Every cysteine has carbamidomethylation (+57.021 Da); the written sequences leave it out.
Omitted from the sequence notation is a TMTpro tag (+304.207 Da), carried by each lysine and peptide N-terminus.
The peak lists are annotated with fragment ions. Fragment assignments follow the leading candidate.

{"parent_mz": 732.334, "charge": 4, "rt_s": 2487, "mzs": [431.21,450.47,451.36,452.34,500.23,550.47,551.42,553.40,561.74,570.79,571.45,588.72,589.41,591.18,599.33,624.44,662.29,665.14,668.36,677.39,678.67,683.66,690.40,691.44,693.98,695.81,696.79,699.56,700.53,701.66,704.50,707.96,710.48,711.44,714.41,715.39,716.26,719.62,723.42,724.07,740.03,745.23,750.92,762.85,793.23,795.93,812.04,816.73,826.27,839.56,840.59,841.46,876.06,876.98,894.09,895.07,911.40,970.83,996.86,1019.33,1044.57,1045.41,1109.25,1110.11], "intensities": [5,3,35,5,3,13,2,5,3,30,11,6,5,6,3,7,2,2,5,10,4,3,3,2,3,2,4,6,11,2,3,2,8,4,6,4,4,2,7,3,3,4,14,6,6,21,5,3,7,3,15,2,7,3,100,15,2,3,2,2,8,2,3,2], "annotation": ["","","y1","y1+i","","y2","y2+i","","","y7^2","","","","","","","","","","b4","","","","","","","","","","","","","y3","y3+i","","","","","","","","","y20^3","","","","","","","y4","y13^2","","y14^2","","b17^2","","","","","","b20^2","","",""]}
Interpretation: GEGEPCGGGAAGGGHCAPGM(+15.99)ECVK - 98%
PTMs: oxidation on M20
Chemical formula: C105[13C]14H190N32[15N]4O41S4
Calculated mass: 2925.3123 Da
Share of listed intensity explained: 53%
Bonds covered: 8 of 23
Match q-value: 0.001
Source protein: Insulin-like growth factor-binding protein 7 (Igfbp7, Q5RJM3)
Protein positions: 65-88
Organism: Rattus norvegicus
Neutral mass: 2925.307 Da

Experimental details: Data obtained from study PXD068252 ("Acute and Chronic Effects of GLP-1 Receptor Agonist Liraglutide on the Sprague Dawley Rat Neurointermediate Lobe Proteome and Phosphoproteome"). Sample organism: Rattus norvegicus. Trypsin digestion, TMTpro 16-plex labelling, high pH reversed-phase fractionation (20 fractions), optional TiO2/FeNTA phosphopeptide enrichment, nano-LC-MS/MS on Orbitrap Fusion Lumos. Sample conditions: material: neurointermediate lobe of pituitary; strain: Sprague Dawley; fraction: 12. The proteins were cleaved with trypsin. Instrument used: Orbitrap Fusion Lumos. Fragmentation used: CID. Fragment masses are of low resolution, good to about 0.5 m/z.